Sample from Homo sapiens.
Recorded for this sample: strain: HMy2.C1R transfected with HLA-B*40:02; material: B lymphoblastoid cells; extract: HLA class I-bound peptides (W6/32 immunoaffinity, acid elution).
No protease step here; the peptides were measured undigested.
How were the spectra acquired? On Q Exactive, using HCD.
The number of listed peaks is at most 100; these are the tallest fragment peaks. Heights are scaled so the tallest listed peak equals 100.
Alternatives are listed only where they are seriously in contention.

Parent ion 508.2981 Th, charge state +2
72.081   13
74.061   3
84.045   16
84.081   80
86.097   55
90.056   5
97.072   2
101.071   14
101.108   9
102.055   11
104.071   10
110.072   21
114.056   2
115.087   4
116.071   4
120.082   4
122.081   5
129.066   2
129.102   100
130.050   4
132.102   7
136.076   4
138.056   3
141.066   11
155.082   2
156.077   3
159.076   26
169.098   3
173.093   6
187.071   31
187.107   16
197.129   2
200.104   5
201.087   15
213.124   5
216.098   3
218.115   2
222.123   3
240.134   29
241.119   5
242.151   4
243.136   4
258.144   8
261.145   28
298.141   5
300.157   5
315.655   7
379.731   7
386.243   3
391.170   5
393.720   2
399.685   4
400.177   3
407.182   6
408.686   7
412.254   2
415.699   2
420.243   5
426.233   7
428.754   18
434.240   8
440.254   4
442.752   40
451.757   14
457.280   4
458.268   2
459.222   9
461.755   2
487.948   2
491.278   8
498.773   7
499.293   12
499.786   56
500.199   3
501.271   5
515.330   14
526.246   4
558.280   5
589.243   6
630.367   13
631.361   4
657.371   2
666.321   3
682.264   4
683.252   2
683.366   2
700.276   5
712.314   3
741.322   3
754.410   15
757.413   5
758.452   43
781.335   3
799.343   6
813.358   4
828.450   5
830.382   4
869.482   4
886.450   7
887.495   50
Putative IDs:
  KEKDRQVL, probability 98%
Elemental formula: C43H78N14O14 | Calculated mass: 1014.5822 Da | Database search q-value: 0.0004 | Source protein: Squalene synthase (FDFT1, P37268) | Protein positions: 115-122 | Order not shown by the fragments: Q6-V7
Peaks accounted for:
  84.081 imm K-NH3
  499.786 p-NH3^2
  86.097 imm L/I
  887.495 y7
  758.452 y6
  442.752 b7^2
  240.134 b2-H2O
  84.045 imm E-H2O
  101.071 imm Q
  515.330 y4
  630.367 y5
  72.081 imm V
  499.293 p-H2O^2
  102.055 imm E
  101.108 a1
  258.144 b2
  434.240 b7-NH3^2
  132.102 y1
  379.731 y6^2
  241.119 b2-NH3
  501.271 b4
  869.482 y7-H2O
  386.243 b3
  657.371 b5